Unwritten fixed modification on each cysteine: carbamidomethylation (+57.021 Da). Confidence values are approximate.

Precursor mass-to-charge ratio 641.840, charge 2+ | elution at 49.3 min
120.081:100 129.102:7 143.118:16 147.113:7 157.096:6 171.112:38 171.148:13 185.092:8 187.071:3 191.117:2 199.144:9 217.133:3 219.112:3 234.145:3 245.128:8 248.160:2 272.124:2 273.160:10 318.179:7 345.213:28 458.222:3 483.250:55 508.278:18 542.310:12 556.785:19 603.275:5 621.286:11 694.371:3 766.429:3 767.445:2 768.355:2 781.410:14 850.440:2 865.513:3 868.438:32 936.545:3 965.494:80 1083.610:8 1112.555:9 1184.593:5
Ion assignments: 147.113 [y1], 248.160 [y2], 345.213 [y3], 508.278 [y4], 694.371 [y6], 781.410 [y7], 868.438 [y8], 965.494 [y9], 483.250 [y9^2+], 1112.555 [y10], 556.785 [y10^2+], 171.112 [b2], 318.179 [b3], 129.102 [y1-H2O], 850.440 [y8-H2O], 143.118 [a2], 157.096 [internal PS-CO], 185.092 [internal PS], 191.117 [internal AF-CO], 217.133 [internal FP-CO], 219.112 [internal AF], 245.128 [internal FP], 272.124 [internal PSS], 458.222 [internal PSSSV], 621.286 [internal PSSSVY], 120.081 [immonium F]
Peptide: VAFPSSSVYPTK
Posterior probability: 99%
Modified residues: none; Formula: C60H91N13O18; Calculated monoisotopic mass: 1281.6605 Da; Intensity explained: 86%; Protein match: DNA replication licensing factor MCM3 (MCM3, P25205); Neutral mass: 1281.665 Da; Order not shown by the fragments: V1-A2, S7-V8

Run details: The specimen is from Homo sapiens. Sample details: strain: SUP-B15; material: cells; extract: HLA class I bound peptides (immunoprecipitation); method: Q Exactive. The method of fragmentation was HCD.